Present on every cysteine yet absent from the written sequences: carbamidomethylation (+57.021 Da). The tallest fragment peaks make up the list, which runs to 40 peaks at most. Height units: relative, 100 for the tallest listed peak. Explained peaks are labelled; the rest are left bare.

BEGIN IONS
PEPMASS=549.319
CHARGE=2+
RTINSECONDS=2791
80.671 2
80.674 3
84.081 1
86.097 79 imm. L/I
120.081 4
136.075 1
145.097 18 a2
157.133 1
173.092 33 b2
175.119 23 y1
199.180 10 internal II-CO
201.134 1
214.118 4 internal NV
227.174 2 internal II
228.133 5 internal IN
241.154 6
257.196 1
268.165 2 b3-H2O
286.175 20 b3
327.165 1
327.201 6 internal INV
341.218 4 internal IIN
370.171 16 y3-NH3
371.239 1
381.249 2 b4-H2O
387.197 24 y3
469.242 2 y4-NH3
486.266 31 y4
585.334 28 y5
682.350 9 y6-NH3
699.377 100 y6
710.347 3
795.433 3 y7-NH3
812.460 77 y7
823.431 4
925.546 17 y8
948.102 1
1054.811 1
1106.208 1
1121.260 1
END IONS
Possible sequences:
1. TAIINVVPDR, 99%
Elemental formula: C48H84N14O15 | Matched intensity: 93% | Cleavages seen: 7 of 9 | Stretches of unproven order: T1-A2, P8-D9

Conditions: Biological source: Schistosoma mansoni. Reanalysis of shotgun proteomics data from dissected esophageal fragments of adult Schistosoma mansoni worms, aimed at characterising esophageal gland proteins (such as MEG proteins) as potential vaccine antigens. The original design compared esophageal fragments with the posterior male body as a reference proteome. Sample conditions: material: esophageal fragment of adult worm; time: adult, 45 days after mouse infection. Enzyme: trypsin. These spectra were measured on Q Exactive HF.